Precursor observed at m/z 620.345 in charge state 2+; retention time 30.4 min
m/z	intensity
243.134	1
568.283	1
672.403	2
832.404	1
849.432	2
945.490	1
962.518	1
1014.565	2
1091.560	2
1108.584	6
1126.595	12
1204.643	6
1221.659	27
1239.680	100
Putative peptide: QPRADRAAIEL, very likely
Modified residues: none
Monoisotopic mass: 1238.6731 Da
Explained intensity: 71%
Bonds covered: 3 of 10
Precursor neutral mass: 1238.675 Da
Order not shown by the fragments: Q1-P2, R3-D5, R6-E10
Fragment assignments:
243.134  y_2-H2O
568.283  b_5
672.403  y_6
849.432  b_8-NH3
962.518  b_9-NH3
1014.565  y_9
1091.560  b_10-NH3
1108.584  b_10
1239.680  prec

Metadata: The sample was sourced from Homo sapiens. Conditions of this sample: strain: C1R.B*07:02; material: B-lymphoblastoid cells; genotype: transfected with HLA-B*07:02; treatment: uninfected; extract: HLA class I peptides immunopurified with W6/32 antibody; fraction: pool 6. No protease digestion was performed before the peptides were measured. Instrument of acquisition: Q Exactive.